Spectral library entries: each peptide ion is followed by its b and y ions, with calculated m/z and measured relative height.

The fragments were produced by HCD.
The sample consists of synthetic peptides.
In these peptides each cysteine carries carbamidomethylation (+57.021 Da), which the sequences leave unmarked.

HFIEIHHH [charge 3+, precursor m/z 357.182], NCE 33
m/z 156.077 intensidad 989 (y1)
m/z 215.601 intensidad 140 (y3 2+)
m/z 272.143 intensidad 40 (y4 2+)
m/z 285.135 intensidad 999 (b2)
m/z 293.136 intensidad 320 (y2)
m/z 398.219 intensidad 440 (b3)
m/z 430.195 intensidad 170 (y3)
m/z 466.741 intensidad 30 (y7 2+)
m/z 527.261 intensidad 480 (b4)
m/z 543.279 intensidad 40 (y4)
m/z 640.345 intensidad 150 (b5)
m/z 672.321 intensidad 90 (y5)
m/z 777.404 intensidad 40 (b6)

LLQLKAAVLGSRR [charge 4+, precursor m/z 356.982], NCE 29
m/z 175.119 intensidad 157 (y1)
m/z 227.175 intensidad 78 (b2)
m/z 238.140 intensidad 39 (y4 2+)
m/z 294.682 intensidad 118 (y5 2+)
m/z 319.870 intensidad 78 (y9 3+)
m/z 344.217 intensidad 137 (y6 2+)
m/z 355.234 intensidad 78 (b3)
m/z 357.565 intensidad 78 (y10 3+)
m/z 379.735 intensidad 333 (y7 2+)
m/z 400.251 intensidad 176 (y11 3+)
m/z 415.254 intensidad 999 (y8 2+)
m/z 437.945 intensidad 979 (y12 3+)
m/z 475.274 intensidad 78 (y4)
m/z 479.301 intensidad 744 (y9 2+)
m/z 535.843 intensidad 999 (y10 2+)
m/z 588.358 intensidad 39 (y5)
m/z 599.873 intensidad 176 (y11 2+)

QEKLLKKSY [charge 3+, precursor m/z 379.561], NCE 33
m/z 182.081 intensidad 910 (y1)
m/z 199.108 intensidad 44 (y3 2+)
m/z 258.108 intensidad 67 (b2)
m/z 263.155 intensidad 44 (y4 2+)
m/z 269.113 intensidad 377 (y2)
m/z 319.697 intensidad 222 (y5 2+)
m/z 370.737 intensidad 44 (b6 2+)
m/z 376.239 intensidad 200 (y6 2+)
m/z 386.203 intensidad 44 (b3)
m/z 397.208 intensidad 999 (y3)
m/z 434.784 intensidad 67 (b7 2+)
m/z 440.287 intensidad 200 (y7 2+)
m/z 478.300 intensidad 688 (b8 2+)
m/z 499.287 intensidad 44 (b4)
m/z 504.808 intensidad 44 (y8 2+)
m/z 525.303 intensidad 932 (y4)
m/z 612.372 intensidad 44 (b5)
m/z 638.387 intensidad 222 (y5)
m/z 751.471 intensidad 67 (y6)

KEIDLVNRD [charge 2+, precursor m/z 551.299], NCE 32
m/z 134.045 intensidad 192 (y1)
m/z 258.145 intensidad 141 (b2)
m/z 290.146 intensidad 40 (y2)
m/z 371.229 intensidad 172 (b3)
m/z 404.189 intensidad 141 (y3)
m/z 484.780 intensidad 91 (b8 2+)
m/z 486.256 intensidad 121 (b4)
m/z 487.251 intensidad 30 (y8 2+)
m/z 503.257 intensidad 252 (y4)
m/z 599.340 intensidad 61 (b5)
m/z 616.341 intensidad 565 (y5)
m/z 698.408 intensidad 20 (b6)
m/z 731.368 intensidad 635 (y6)
m/z 844.452 intensidad 999 (y7)
m/z 973.495 intensidad 787 (y8)